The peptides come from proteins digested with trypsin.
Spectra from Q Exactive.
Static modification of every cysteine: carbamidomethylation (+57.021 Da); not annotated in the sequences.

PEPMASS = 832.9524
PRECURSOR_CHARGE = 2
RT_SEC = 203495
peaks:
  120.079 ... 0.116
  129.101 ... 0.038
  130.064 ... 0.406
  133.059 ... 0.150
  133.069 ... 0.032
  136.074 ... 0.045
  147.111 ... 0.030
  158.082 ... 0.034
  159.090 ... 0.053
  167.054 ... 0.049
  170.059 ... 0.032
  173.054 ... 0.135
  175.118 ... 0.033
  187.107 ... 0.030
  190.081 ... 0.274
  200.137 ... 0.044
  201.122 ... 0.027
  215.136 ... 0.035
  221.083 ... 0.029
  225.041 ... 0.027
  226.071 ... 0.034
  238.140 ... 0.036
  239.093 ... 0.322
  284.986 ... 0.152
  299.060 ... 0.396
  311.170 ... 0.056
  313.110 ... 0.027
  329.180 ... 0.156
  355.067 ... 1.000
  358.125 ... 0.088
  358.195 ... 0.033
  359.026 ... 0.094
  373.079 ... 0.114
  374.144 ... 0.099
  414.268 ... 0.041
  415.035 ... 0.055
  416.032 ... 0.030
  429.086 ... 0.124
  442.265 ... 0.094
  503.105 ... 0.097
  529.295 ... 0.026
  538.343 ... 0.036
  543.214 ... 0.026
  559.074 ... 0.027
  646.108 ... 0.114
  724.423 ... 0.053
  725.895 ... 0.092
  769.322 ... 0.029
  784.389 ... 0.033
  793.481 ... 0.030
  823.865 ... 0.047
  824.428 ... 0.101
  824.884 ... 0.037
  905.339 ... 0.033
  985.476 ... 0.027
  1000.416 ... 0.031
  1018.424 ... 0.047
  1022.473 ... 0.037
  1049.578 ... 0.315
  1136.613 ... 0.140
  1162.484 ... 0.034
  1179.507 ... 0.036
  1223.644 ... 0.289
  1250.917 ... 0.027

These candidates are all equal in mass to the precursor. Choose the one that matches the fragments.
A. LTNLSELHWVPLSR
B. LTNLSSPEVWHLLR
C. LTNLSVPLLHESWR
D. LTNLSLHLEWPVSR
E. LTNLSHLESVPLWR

B
Matching the b and y ions to the spectrum gives 8 for A, 11 for B, 8 for C, 8 for D and 8 for E.

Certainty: firm
What each peak is: 175.118 -> y1; 538.343 -> y4; 724.423 -> y5; 1049.578 -> y8; 1136.613 -> y9; 1223.644 -> y10; 725.895 -> y12^2; 215.136 -> b2; 329.180 -> b3; 442.265 -> b4; 529.295 -> b5; 311.170 -> b3-H2O; 414.268 -> a4; 159.090 -> immonium W